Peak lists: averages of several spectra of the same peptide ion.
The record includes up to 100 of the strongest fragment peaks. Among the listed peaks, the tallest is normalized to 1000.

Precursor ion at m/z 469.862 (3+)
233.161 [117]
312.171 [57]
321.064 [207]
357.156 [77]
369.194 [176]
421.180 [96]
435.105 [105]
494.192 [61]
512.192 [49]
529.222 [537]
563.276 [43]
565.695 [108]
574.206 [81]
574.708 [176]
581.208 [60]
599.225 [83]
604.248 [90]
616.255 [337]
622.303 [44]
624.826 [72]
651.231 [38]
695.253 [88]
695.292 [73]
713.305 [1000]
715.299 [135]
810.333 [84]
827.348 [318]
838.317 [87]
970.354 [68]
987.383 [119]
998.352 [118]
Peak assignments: 312.171 y2 +HR | 369.194 y3 +G | 529.222 y4 +C(cam) | 616.255 y5 +S | 713.305 y6 +P | 357.156 y6(2+) | 827.348 y7 +N | 987.383 y8 +C(cam) | 494.192 y8(2+) | 574.206 y9(2+) +C(cam) | 421.180 b3 +FIC(cam) | 581.208 b4 +C(cam) | 695.253 b5 +N | 512.192 y4-NH3 | 599.225 y5-NH3 | 695.292 y6-H2O | 810.333 y7-NH3 | 970.354 y8-NH3 | 565.695 y9-NH3(2+) | 233.161 a2 | 321.064 int. C(cam)C(cam) | 435.105 int. C(cam)C(cam)N
Rank 1: FIC(cam)C(cam)NPSC(cam)GHR
Confidence: 99%
Elemental formula: C56H86N20O17S3 | Bond coverage: 8 of 10 | Order taken from the database: F1-I2, H10-R11

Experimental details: Species: Zea mays. Tandem mass spectra were obtained by CID.